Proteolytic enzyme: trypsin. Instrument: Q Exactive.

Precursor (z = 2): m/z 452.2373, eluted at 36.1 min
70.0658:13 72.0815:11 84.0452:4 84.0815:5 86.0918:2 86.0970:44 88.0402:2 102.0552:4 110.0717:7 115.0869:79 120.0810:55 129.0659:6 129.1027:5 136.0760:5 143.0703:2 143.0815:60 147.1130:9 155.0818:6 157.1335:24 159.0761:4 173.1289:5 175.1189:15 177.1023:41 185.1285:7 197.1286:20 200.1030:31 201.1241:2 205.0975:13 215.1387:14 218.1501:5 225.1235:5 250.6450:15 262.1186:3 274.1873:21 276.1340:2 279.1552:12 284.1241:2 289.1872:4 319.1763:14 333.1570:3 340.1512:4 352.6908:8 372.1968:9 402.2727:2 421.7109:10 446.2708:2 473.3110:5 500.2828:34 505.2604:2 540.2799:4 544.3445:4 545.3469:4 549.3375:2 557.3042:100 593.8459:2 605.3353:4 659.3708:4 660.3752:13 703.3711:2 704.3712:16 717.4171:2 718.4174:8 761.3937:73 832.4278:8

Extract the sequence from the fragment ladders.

With a charge of 2+, the precursor at m/z 452.2373 amounts to 902.460 Da as a neutral molecule.

y ions read from the C-terminal end; the starting point is water plus a proton (19.018):
y1 175.1189: +156.1011 = R
y2 274.1873: +99.0684 = V
y4 500.2828: +226.0955 = possibly E + P
y5 557.3042: +57.0214 = G
y6 704.3712: +147.0670 = F
y7 761.3937: +57.0225 = G
y8 832.4278: +71.0341 = A
Gap from the last y ion to MH+: 71.04 = A

Here is the b series, read from the N-terminus and starting from a proton (1.007):
b2 143.0815: +142.0742 = possibly A + A
b3 200.1030: +57.0215 = G

These singly charged ions give only part of the sequence: AAGFG(226.0955 Da)VR.

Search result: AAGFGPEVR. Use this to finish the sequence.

226.0955 = PE (calculated 226.095)
Peptide mass: 902.461 Da (calculated).

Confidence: confident, 99%
Annotated peaks: 70.0658 -> immonium P | 72.0815 -> immonium V | 84.0452 -> immonium E-H2O | 102.0552 -> immonium E | 115.0869 -> a2 | 120.0810 -> immonium F | 129.0659 -> int. AG | 143.0815 -> b2 | 155.0818 -> int. GP | 175.1189 -> y1 | 177.1023 -> int. GF-CO | 200.1030 -> b3 | 205.0975 -> int. GF | 250.6450 -> y4++ | 262.1186 -> int. GFG | 274.1873 -> y2 | 276.1340 -> int. AGF | 279.1552 -> y5++ | 284.1241 -> int. GPE | 333.1570 -> int. AGFG | 352.6908 -> y6++ | 372.1968 -> y7-H2O++ | 500.2828 -> y4 | 540.2799 -> y5-NH3 | 557.3042 -> y5 | 704.3712 -> y6 | 761.3937 -> y7 | 832.4278 -> y8